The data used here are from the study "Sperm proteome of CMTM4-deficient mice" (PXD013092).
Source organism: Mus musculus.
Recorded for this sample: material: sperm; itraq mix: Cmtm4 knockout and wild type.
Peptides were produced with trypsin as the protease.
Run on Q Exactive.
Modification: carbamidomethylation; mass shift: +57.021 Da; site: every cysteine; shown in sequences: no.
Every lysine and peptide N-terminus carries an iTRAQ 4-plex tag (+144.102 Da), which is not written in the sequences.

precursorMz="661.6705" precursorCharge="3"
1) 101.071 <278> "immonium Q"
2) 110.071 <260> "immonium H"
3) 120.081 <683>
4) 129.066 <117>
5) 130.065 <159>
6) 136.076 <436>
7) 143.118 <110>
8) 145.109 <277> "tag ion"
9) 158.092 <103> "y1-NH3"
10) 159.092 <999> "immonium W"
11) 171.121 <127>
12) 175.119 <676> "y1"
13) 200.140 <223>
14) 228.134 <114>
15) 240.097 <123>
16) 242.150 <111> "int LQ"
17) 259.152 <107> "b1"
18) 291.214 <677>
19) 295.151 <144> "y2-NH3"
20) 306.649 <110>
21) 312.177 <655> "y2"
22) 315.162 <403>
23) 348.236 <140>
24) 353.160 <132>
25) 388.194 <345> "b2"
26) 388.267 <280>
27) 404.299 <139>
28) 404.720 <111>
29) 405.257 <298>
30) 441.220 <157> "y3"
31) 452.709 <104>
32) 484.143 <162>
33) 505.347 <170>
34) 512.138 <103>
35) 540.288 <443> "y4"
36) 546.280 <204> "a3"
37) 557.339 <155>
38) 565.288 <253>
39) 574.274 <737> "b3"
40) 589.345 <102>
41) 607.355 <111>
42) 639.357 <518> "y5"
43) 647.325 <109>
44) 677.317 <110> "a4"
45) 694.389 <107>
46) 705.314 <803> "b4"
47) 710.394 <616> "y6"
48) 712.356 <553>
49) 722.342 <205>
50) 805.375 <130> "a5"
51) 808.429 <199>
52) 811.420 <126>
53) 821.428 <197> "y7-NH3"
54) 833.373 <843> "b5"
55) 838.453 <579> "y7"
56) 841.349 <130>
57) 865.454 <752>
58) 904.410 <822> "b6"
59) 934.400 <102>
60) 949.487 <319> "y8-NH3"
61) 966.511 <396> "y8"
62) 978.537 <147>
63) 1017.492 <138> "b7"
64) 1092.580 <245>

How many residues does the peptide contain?
Length: 15 residues.

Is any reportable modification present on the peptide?
Nope.

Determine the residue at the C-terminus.
Arginine, written R.

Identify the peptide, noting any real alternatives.
NEWMQALQQAVVEHR [near certain, 99%]

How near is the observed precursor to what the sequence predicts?
From the calculated m/z, 661.6711, an error of -0.9 ppm follows.

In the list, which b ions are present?
b1, b2, b3, b4, b5, b6 and b7.

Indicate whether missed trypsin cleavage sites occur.
None were missed.